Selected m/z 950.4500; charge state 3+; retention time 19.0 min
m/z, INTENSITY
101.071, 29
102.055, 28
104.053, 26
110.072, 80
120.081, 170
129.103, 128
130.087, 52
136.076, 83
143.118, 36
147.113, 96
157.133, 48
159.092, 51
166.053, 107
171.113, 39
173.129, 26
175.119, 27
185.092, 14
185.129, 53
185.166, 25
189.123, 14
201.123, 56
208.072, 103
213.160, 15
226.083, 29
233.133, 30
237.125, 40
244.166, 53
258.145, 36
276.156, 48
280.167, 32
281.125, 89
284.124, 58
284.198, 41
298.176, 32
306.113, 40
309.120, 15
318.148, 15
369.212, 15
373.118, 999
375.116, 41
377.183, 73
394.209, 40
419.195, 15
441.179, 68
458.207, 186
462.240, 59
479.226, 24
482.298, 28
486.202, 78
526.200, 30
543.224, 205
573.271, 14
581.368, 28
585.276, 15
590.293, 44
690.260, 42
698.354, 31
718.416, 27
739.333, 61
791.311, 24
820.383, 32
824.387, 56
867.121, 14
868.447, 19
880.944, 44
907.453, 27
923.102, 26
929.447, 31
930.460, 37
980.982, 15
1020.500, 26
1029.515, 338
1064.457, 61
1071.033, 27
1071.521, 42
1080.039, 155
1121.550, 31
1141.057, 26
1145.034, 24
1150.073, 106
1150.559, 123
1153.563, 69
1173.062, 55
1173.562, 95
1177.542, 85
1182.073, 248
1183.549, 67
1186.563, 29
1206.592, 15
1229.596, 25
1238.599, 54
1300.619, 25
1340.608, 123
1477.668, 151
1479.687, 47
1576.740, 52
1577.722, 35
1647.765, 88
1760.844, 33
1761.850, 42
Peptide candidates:
#1 QNM[Oxidation]IGMTPTVIAVHYLDETEQWEK	85%
#2 QNMIGM[Oxidation]TPTVIAVHYLDETEQWEK	15%
PTMs: oxidation on M3 | Chemical formula: C125H193N31O41S2 | Share of listed intensity explained: 61% | Precursor neutral mass: 2848.328 Da
Interpreted peaks, assuming the first: b3-NH3 373.118 | y17++ 1029.515 | b5-NH3 543.224 | y18++ 1080.039 | y11 1477.668 | y1-H2O 129.103 | y10 1340.608 | y1 147.113 | y13 1647.765 | y9 1177.542 | Imm-Y 136.076 | Imm-H 110.072 | b4-NH3 486.202 | y8 1064.457 | y11++ 739.333 | y3 462.240 | internal-TV 201.123 | y13++ 824.387 | internal-IA 185.129 | y12 1576.740 | y1-NH3 130.087 | Imm-W 159.092 | internal-IA-CO 157.133 | y2 276.156 | y14++ 880.944 | y4 590.293 | y14 iso1 1761.850 | y18-NH3++ 1071.521 | internal-VIA 284.198 | internal-IG 171.113 | y15++ 930.460 | y2-H2O 258.145 | internal-IG-CO 143.118 | y14 1760.844 | internal-PTV-H2O 280.167 | internal-PTV 298.176 | y6 820.383 | b20-H2O++ 1121.550 | a1 101.071 | b2-NH3 226.083 | internal-PTVIA 482.298 | Imm-E 102.055 | internal-PTVIAV 581.368 | y18-H2O++ 1071.033 | y17-H2O++ 1020.500 | internal-TV-CO 173.129 | Imm-M 104.053 | internal-VI-CO 185.166 | internal-M[Oxidation]IG 318.148 | internal-VI 213.160 | y16++ 980.982 | y4-NH3 573.271

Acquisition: Species sampled: Homo sapiens. Spectra were acquired by HCD fragmentation.